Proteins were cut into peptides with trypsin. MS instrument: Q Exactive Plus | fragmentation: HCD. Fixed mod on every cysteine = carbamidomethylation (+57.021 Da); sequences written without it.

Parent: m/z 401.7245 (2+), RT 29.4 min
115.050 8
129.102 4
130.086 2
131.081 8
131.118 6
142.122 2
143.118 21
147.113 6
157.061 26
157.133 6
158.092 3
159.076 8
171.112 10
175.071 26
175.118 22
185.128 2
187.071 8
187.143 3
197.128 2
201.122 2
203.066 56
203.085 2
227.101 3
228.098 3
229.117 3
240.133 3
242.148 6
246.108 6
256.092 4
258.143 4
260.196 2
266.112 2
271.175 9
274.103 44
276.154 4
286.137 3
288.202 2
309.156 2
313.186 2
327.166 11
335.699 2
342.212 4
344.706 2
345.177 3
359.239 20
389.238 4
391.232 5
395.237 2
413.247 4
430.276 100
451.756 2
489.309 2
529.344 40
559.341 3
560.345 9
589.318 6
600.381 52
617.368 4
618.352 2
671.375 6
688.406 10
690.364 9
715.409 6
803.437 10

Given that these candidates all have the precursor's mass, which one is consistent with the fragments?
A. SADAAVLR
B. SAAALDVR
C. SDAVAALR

C fits best.

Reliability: 99%
Fragment ions:
  143.118 int(AV-28)
  157.133 int(AL-28)
  158.092 y1-17
  159.076 int(DA-28)
  171.112 int(AV)
  175.071 a2
  175.118 y1
  185.128 int(AL)
  187.071 int(DA)
  203.066 b2
  242.148 int(AVA)
  246.108 a3
  256.092 b3-18
  271.175 y2-17
  274.103 b3
  286.137 int(DAV)
  288.202 y2
  313.186 int(AVAA)
  342.212 y3-17
  359.239 y3
  413.247 y4-17
  430.276 y4
  529.344 y5
  600.381 y6
  715.409 y7